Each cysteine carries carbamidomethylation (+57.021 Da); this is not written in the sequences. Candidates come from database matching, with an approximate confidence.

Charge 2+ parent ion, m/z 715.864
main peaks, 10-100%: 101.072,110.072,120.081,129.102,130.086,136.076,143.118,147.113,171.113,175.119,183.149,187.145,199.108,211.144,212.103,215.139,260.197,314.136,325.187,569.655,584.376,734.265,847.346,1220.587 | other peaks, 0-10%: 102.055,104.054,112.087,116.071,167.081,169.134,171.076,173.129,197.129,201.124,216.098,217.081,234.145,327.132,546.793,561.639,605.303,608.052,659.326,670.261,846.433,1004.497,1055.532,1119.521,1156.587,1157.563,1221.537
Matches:
* LPTDGTM(ox)DPNILK - 99%
PTMs: oxidation on M7
Elemental formula: C61H103N15O22S
Calculated monoisotopic mass: 1429.7123 Da
Share of listed intensity explained: 50%
Bond coverage: 8 of 12
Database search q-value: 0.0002
Neutral mass: 1429.713 Da
Order not fixed by the main ion series: G5-T6, M7-D8, P9-I11
Annotated peaks:
104.054: Imm-M
129.102: y1-H2O
130.086: y1-NH3
147.113: y1
183.149: a2
211.144: b2
260.197: y2
314.136: internal-PTD
325.187: internal-PNI
327.132: internal-DPN
584.376: y5
659.326: y12++
846.433: y7
847.346: b8
1004.497: y9
1055.532: y10-CH4SO
1119.521: y10
1156.587: y11-CH4SO
1220.587: y11

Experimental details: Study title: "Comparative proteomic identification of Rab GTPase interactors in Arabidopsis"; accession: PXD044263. The sample is from Arabidopsis thaliana. The sample: strain: Col-0; material: roots; treatment: naphthyl acetic acid; dose: 5 µM; time: 3 days after treatment (17 days growth); medium: 0.3x Murashige and Skoog, 1% sucrose, liquid; extract: anti-GFP co-immunoprecipitation of crosslinked microsomes. Cleaved with trypsin. These spectra were measured on Q Exactive.